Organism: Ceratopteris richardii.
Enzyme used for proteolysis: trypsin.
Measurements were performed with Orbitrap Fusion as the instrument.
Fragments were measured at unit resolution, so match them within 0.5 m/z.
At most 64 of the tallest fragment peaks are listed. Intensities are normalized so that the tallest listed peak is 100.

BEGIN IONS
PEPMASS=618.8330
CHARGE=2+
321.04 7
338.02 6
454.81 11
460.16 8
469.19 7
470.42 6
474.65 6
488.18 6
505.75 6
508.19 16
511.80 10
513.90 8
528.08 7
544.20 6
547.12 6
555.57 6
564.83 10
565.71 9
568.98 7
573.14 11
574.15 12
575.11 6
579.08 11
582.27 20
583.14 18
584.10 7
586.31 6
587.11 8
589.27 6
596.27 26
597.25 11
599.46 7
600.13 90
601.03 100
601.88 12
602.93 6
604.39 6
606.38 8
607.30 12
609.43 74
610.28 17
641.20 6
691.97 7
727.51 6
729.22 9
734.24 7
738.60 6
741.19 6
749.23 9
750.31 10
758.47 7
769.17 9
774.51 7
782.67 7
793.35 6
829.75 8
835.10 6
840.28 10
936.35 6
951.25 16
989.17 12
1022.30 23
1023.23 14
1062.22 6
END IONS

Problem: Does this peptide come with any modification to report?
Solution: No modification to report.

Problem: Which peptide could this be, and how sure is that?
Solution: TLASDGLAGLYR [98%]

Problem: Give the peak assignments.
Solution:
| m/z | ion |
|---|---|
| 321.04 | y2-NH3 |
| 338.02 | y2 |
| 460.16 | a5 |
| 488.18 | b5 |
| 508.19 | y4 |
| 511.80 | y10 2+ |
| 579.08 | y5 |
| 609.43 | p-H2O 2+ |
| 729.22 | b8 |
| 749.23 | y7 |
| 951.25 | y9 |
| 1022.30 | y10 |
| 1023.23 | y10 M+1 |
| 1062.22 | b11 |

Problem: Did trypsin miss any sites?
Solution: None were missed.

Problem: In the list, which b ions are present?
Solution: b5, b8 and b11.

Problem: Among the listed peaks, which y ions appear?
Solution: y2, y4, y5, y7, y9 and y10.

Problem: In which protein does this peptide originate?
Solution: ADP/ATP translocase (KP509_09G042900, A0A8T2TZU9), residues 239 to 250 (shared; other genes: 2).